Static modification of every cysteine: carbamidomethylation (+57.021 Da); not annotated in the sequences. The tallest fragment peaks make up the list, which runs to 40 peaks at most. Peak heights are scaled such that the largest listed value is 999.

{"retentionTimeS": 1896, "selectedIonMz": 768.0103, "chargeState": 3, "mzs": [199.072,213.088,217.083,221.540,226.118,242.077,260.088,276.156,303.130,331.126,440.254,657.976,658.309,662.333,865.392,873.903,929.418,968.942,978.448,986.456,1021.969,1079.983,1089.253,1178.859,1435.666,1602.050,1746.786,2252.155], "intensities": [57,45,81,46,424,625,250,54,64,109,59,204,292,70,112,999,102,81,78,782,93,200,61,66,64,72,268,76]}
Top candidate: (+43.01)-TDAPQPDVKEEEEEKEEEK
Posterior probability: 0.90
Modified residues: carbamylation on the N-terminus | Elemental formula: C94H148N24O43 | Monoisotopic mass: 2301.0132 Da | Bond coverage: 5 of 18 | Measured neutral mass: 2301.009 Da
Fragment assignments: 213.088 -> PD internal; 226.118 -> PQ internal; 242.077 -> b2-H2O; 260.088 -> b2; 276.156 -> y2; 303.130 -> a3; 331.126 -> b3; 440.254 -> PDVK internal; 657.976 -> y16+++; 658.309 -> y16+++ 13C; 662.333 -> y5; 865.392 -> y14-NH3++; 873.903 -> y14++; 929.418 -> y15-NH3++; 978.448 -> b9-NH3; 986.456 -> y16++; 1021.969 -> y17++; 1746.786 -> y14

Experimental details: Biological source: Homo sapiens. Sample conditions: strain: U2OS; extract: His10-SUMO-2 conjugate purification (denaturing). Peptides were produced with trypsin as the protease. Frag. method: HCD.